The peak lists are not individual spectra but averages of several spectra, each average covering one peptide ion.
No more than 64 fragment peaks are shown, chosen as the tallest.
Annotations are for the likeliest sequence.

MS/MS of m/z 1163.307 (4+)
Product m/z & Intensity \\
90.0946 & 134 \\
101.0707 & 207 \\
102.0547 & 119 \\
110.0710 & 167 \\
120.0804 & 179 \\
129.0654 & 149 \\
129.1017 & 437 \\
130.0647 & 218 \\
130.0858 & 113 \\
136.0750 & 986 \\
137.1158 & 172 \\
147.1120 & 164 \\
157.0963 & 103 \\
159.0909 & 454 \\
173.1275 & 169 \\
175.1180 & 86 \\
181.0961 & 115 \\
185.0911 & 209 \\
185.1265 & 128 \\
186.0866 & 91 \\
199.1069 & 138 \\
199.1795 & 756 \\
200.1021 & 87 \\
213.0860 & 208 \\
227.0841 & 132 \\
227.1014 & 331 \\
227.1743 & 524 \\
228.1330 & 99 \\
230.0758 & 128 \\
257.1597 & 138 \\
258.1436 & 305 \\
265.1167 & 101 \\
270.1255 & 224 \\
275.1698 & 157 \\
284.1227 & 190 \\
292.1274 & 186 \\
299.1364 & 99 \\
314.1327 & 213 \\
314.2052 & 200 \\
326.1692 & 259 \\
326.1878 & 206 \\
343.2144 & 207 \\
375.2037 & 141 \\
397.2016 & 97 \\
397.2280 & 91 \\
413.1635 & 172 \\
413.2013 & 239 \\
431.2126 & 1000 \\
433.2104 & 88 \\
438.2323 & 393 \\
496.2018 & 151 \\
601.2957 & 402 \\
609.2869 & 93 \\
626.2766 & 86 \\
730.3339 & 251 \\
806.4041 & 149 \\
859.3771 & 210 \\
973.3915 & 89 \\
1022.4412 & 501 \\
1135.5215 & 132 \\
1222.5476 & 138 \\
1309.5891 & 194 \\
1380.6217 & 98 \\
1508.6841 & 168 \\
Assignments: {"147.1120": "y1 +K", "275.1698": "y2 +Q", "438.2323": "y3 +Y", "601.2957": "y4 +Y", "730.3339": "y5 +E", "859.3771": "y6 +E", "1022.4412": "y7 +Y", "1135.5215": "y8 +I", "1222.5476": "y9 +S", "1309.5891": "y10 +S", "1380.6217": "y11 +A", "1508.6841": "y13 +GA", "227.1743": "b2 +LL", "314.2052": "b3 +S", "129.1017": "y1-18", "130.0858": "y1-17", "257.1597": "y2-18", "258.1436": "y2-17", "199.1795": "a2", "129.0654": "GA internal", "157.0963": "VG internal", "185.0911": "SP internal", "186.0866": "AN internal", "199.1069": "PE-28 internal", "200.1021": "GAA internal", "213.0860": "PD internal", "227.1014": "PE internal", "228.1330": "VGA internal", "230.0758": "ND internal", "284.1227": "PDA internal", "292.1274": "YQ internal", "314.1327": "SPE internal", "326.1692": "PEV internal", "397.2016": "PEVA internal", "413.1635": "PDAE internal", "413.2013": "SPEV internal", "626.2766": "PEVAND internal", "101.0707": "imm(Q)", "102.0547": "imm(E)", "136.0750": "imm(Y)", "159.0909": "imm(W)"}
Candidates, best first:
1. LLSPEVANDKTLYPDAETIKN[+0.9840]GEWQNDVGAASSIYEEYYQK 65%
2. LLSPEVAN[+0.9840]DKTLYPDAETIKNGEWQNDVGAASSIYEEYYQK 15%
3. LLSPEVANDKTLYPDAETIKNGEWQN[+0.9840]DVGAASSIYEEYYQK 10%
Taxon: Escherichia coli

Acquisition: The material is from Escherichia coli. How were the ions fragmented? By HCD.